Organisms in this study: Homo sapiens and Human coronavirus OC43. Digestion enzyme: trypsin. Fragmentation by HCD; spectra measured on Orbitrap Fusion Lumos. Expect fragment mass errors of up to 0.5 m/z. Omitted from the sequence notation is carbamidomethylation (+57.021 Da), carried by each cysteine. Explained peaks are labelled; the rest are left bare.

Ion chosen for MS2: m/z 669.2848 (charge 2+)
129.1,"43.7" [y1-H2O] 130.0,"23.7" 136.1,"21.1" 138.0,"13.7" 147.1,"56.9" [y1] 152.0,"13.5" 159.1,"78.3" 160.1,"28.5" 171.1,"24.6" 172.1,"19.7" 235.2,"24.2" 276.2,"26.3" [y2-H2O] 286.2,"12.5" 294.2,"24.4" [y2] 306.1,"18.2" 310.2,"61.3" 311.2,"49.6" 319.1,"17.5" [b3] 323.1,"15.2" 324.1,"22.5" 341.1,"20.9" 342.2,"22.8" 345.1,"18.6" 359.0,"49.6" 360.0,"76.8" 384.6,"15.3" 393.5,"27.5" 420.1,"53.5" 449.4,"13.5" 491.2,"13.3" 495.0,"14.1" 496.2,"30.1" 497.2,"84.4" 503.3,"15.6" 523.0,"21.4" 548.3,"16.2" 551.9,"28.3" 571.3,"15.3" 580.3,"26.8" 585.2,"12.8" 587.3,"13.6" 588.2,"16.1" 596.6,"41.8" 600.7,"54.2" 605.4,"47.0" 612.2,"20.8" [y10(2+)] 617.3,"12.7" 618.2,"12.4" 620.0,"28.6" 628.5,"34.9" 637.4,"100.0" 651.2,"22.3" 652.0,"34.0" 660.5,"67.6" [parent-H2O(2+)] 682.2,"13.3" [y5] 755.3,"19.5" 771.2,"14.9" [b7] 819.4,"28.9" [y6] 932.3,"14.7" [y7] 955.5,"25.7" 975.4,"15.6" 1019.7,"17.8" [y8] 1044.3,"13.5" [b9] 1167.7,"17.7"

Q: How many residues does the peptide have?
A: 11 residues in total.

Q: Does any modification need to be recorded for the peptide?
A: Yes, specifically oxidation on M3 and oxidation on M10.

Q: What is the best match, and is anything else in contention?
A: {"NGM[Oxidation]SLHDCLM[Oxidation]K": 0.99}

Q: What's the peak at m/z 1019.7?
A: The peak at m/z 1019.7 comes from y8, that is, the last 8 residues (SLHDCLMK), charge 1+.

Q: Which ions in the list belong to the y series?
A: y1, y2, y5, y6, y7, y8 and y10.